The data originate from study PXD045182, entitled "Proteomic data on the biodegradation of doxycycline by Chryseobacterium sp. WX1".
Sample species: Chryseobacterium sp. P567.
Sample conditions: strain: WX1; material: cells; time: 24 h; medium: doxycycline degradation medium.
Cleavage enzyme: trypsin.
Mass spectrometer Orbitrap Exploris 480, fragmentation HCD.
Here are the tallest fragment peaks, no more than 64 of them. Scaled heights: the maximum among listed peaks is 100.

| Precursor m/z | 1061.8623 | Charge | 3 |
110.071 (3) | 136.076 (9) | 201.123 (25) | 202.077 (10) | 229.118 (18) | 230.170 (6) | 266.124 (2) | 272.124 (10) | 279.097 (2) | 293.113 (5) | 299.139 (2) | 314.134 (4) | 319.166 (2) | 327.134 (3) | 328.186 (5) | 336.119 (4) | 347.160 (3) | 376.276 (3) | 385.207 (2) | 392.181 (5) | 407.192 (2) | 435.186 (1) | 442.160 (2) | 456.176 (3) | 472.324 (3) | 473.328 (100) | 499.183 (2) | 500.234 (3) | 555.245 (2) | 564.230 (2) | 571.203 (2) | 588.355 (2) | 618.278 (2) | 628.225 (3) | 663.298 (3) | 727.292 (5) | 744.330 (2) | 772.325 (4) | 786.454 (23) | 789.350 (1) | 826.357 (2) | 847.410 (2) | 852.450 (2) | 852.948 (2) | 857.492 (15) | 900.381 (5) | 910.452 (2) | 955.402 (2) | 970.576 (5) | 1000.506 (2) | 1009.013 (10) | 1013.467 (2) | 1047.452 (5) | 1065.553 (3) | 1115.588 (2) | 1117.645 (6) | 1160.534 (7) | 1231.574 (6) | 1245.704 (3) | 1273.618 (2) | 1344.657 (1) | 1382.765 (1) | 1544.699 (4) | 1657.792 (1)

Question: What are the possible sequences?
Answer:
* DIVGDYYEVLPTDYGTHQFIAPTDPK[+229.1629]	99%

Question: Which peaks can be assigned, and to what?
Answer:
  376.276 y1
  473.328 y2
  588.355 y3
  786.454 y5
  857.492 y6
  970.576 y7
  1117.645 y8
  1245.704 y9
  1382.765 y10
  852.450 y13(2+)
  1009.013 y16(2+)
  1065.553 y17(2+)
  229.118 b2
  328.186 b3
  385.207 b4
  500.234 b5
  663.298 b6
  826.357 b7
  955.402 b8
  1000.506 y16-NH3(2+)
  201.123 a2
  266.124 int(HQ)
  272.124 int(VGD)
  279.097 int(DY)
  293.113 int(YE)
  299.139 int(YY-CO)
  314.134 int(PTD)
  327.134 int(YY)
  336.119 int(GDY)
  392.181 int(YEV)
  435.186 int(VGDY)
  442.160 int(DYY)
  456.176 int(YYE)
  499.183 int(GDYY)
  555.245 int(YYEV)
  571.203 int(DYYE)
  110.071 immonium H
  136.076 immonium Y
  230.170 whole tag
  852.948 y13(2+)+i

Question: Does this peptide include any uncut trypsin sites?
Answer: Missed cleavages: none.

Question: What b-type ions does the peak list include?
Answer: b2, b3, b4, b5, b6, b7 and b8.